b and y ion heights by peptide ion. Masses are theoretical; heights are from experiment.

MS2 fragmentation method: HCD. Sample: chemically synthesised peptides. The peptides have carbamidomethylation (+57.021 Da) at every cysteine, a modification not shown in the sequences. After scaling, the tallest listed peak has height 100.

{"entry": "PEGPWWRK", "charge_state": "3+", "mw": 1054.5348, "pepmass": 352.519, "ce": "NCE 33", "mzs": [147.1128,227.1026,284.1241,303.2139,338.1899,381.1768,386.7163,415.2270,479.7483,489.2932,675.3726,772.4253,829.4468], "intensities": [21,18,41,30,4,4,22,17,2,100,68,9,6], "ann": ["y1","b2","b3","y2","y4++","b4","y5++","y6++","y7++","y3","y4","y5","y6"]}

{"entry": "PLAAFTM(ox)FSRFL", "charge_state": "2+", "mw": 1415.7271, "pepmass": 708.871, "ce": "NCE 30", "mzs": [132.1019,211.1441,279.1703,282.1812,353.2183,435.2714,459.2311,500.2867,522.3035,532.7653,569.7893,601.3344,643.3235,669.3719,748.3698,816.4073,895.4382,917.4550,1064.5233,1135.5604,1138.5714,1206.5975,1319.6816], "intensities": [5,100,7,93,53,8,3,15,14,3,16,5,8,22,3,19,1,51,47,42,3,82,17], "ann": ["y1","b2","y2","b3","b4","y3","y7++","b5","y4","y8++","b10++","b6","b11++","y5","b7","y6","b8","y7","y8","y9","b10","y10","y11"]}

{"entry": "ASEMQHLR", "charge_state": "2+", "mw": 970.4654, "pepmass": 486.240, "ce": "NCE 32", "mzs": [159.0764,175.1190,288.1190,288.2030,342.6841,407.2054,419.1595,425.2619,450.7214,553.3205,684.3610,797.3610,813.4036,900.4356], "intensities": [31,37,22,40,26,15,5,68,74,81,100,4,64,22], "ann": ["b2","y1","b3","y2","y5++","y6++","b4","y3","y7++","y4","y5","b7","y6","y7"]}

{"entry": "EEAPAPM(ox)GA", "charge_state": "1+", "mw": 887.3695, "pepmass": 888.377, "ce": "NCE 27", "mzs": [294.1118,391.1646,462.2017,498.2195,559.2545,595.2722,630.2916,742.3076,799.3291], "intensities": [2,100,4,3,50,1,11,2,1], "ann": ["y3","y4","y5","b5","y6","b6","y7","b7","b8"]}

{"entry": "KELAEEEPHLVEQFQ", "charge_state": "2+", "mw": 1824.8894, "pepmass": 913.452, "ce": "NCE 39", "mzs": [147.0764,258.1448,294.1448,371.2289,422.2034,442.2660,532.2563,571.3086,588.7984,638.3326,700.3512,702.8539,829.3938,900.4574,926.4465,997.5101,1063.5055,1176.5895,1275.6580], "intensities": [100,29,67,25,5,14,81,13,17,6,14,8,46,2,24,6,17,13,5], "ann": ["y1","b2","y2","b3","y3","b4","b9++","b5","b10++","b11++","b6","b12++","b7","y7","b8","y8","b9","b10","b11"]}

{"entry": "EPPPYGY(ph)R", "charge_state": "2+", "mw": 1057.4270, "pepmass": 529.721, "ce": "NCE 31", "mzs": [175.1190,227.1026,324.1554,368.1467,416.6731,418.1486,465.1995,475.1701,638.2334,641.2930,735.2862,832.3389], "intensities": [6,6,2,32,100,3,10,17,18,1,71,63], "ann": ["y1","b2","b3","y5++","y6++","y2","y7++","y3","y4","b6","y5","y6"]}

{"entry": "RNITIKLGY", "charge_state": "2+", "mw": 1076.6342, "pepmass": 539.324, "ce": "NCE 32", "mzs": [182.0812,239.1026,352.1867,384.2354,420.2767,448.7874,480.2816,485.2831,598.3671,726.4621,839.5461], "intensities": [54,30,10,6,74,34,12,18,98,100,10], "ann": ["y1","y2","y3","b3","b7++","b8++","y4","b4","b5","b6","b7"]}

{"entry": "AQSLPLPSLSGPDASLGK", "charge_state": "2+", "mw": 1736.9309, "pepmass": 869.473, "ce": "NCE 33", "mzs": [147.1128,200.1030,204.1343,287.1350,317.2183,400.2191,404.2504,475.2875,497.2718,564.7984,610.3559,621.3405,669.8668,687.3672,726.4089,744.3887,831.4207,944.5048,1031.5367,1128.5895,1241.6736,1338.7263,1451.8104,1538.8424], "intensities": [1,45,6,51,4,4,7,9,4,31,1,2,3,12,4,22,27,11,9,100,7,81,1,4], "ann": ["y1","b2","y2","b3","y3","b4","y4","y5","b5","y12++","b6","y13++","y14++","y7","y15++","y8","y9","y10","y11","y12","y13","y14","y15","y16"]}

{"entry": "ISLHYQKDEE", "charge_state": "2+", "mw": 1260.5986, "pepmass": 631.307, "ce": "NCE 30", "mzs": [148.0604,201.1234,277.1030,392.1300,435.7452,451.2664,474.7065,493.2587,520.2249,531.2485,557.7800,574.7646,648.2835,742.3882,811.3469,870.4832,948.4058,985.5101,1061.4899,1148.5219], "intensities": [17,26,6,7,4,32,100,27,38,38,56,70,20,22,65,14,47,12,17,17], "ann": ["y1","b2","y2","y3","b7++","b4","y7++","b8++","y4","y8++","b9++","y9++","y5","b6","y6","b7","y7","b8","y8","y9"]}

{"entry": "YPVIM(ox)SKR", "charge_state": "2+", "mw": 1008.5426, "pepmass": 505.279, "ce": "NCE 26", "mzs": [175.1190,261.1234,360.1918,375.2206,390.2459,423.7469,473.2758,537.2814,620.3112,650.3654,749.4338,835.4382,846.4866], "intensities": [6,13,8,7,3,100,60,8,1,21,26,4,9], "ann": ["y1","b2","b3","y6++","y3","y7++","b4","y4","b5","y5","y6","b7","y7"]}

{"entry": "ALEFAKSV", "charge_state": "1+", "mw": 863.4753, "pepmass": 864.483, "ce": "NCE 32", "mzs": [185.1284,205.1183,314.1711,333.2133,404.2504,461.2395,532.2766,551.3188,660.3715,680.3614,747.4036], "intensities": [62,3,100,58,23,40,29,16,8,7,38], "ann": ["b2","y2","b3","y3","y4","b4","b5","y5","b6","y6","b7"]}

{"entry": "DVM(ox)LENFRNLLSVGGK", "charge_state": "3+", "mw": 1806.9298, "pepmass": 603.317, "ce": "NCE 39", "mzs": [147.1128,204.1343,215.1026,261.1557,360.2242,362.1380,447.2562,472.2878,545.8220,560.3402,602.8435,667.3647,673.4243,723.9068,774.3979,787.4672,797.4245,943.5684,1090.6367,1204.6797,1333.7223], "intensities": [32,42,37,100,27,24,40,3,6,13,17,20,2,29,7,4,10,3,3,4,6], "ann": ["y1","y2","b2","y3","y4","b3","y5","y9++","y10++","y6","y11++","y12++","y7","y13++","b13++","y8","y14++","y9","y10","y11","y12"]}

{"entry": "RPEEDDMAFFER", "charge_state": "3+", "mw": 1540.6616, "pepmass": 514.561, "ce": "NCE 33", "mzs": [175.1190,226.1186,254.1611,299.6528,304.1616,371.6537,383.2037,451.2299,472.6925,512.2463,598.2984,627.2733,669.3355,742.3002,800.3760,873.3407,944.3778,1091.4463], "intensities": [24,3,8,7,13,3,5,57,1,5,75,10,48,100,3,30,17,1], "ann": ["y1","y3++","b2","y4++","y2","b6++","b3","y3","b8++","b4","y4","b5","y5","b6","y6","b7","b8","b9"]}

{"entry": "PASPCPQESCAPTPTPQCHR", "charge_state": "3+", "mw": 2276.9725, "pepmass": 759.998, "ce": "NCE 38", "mzs": [169.0972,175.1190,256.1292,312.1779,349.1636,353.1819,399.6874,448.2138,472.2085,498.7376,513.2126,547.2640,600.2671,610.2654,697.3198,738.3239,798.3676,867.3665,883.3909,895.4203,954.3986,963.4062,996.4680,1093.5208,1114.4292,1164.5579,1185.4663,1324.5885,1411.6205], "intensities": [29,18,26,7,34,4,4,16,8,5,45,2,8,3,81,14,13,9,6,100,5,1,15,65,2,11,5,2,4], "ann": ["b2","y1","b3","y2","y5++","b4","y6++","y7++","y3","y8++","b5","y9++","y4","b6","y5","b7","y6","b8","y15++","y7","b9","y16++","y8","y9","b10","y10","b11","y11","y12"]}